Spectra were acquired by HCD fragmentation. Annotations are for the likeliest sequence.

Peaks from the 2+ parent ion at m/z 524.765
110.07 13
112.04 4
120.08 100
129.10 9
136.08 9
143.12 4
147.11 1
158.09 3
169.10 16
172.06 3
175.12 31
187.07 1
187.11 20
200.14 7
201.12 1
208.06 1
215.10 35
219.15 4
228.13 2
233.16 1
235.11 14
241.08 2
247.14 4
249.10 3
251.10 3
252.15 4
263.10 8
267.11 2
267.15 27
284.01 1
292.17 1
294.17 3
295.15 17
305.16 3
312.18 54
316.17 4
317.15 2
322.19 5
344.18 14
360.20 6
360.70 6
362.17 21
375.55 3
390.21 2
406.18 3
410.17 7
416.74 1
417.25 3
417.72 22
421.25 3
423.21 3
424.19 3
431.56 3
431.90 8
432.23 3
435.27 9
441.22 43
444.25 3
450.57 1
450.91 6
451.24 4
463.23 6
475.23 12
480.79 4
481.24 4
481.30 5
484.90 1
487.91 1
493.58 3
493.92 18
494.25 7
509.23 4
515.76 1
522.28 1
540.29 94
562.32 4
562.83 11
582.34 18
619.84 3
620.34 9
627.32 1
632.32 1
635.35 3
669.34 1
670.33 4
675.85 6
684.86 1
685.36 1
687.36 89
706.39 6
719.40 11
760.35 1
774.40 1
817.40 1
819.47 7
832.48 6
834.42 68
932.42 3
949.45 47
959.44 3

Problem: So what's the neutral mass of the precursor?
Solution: (m/z − 1.00728) × 2 = 1047.515 Da.

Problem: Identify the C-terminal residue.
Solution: Arginine, i.e. R.

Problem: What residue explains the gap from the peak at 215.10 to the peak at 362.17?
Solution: Taking the difference yields 147.07, in agreement with phenylalanine (F), residue mass 147.07.

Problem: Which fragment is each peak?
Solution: 175.12 y1 +R; 312.18 y2 +H; 441.22 y3 +E; 540.29 y4 +V; 687.36 y5 +F; 344.18 y5^2; 834.42 y6 +F; 417.72 y6^2; 949.45 y7 +D; 475.23 y7^2; 215.10 b2 +VD; 362.17 b3 +F; 158.09 y1-NH3; 294.17 y2-H2O; 423.21 y3-H2O; 424.19 y3-NH3; 522.28 y4-H2O; 670.33 y5-NH3; 817.40 y6-NH3; 932.42 y7-NH3; 187.11 a2; 515.76 p-H2O^2; 219.15 internal-FV-CO; 235.11 internal-DF-CO; 247.14 internal-FV; 249.10 internal-EH-H2O; 263.10 internal-DF; 267.11 internal-EH; 267.15 internal-FF-CO; 295.15 internal-FF; 410.17 internal-DFF; 110.07 immonium H; 120.08 immonium F

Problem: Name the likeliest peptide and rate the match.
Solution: VDFFVEHR
Match probability: 99%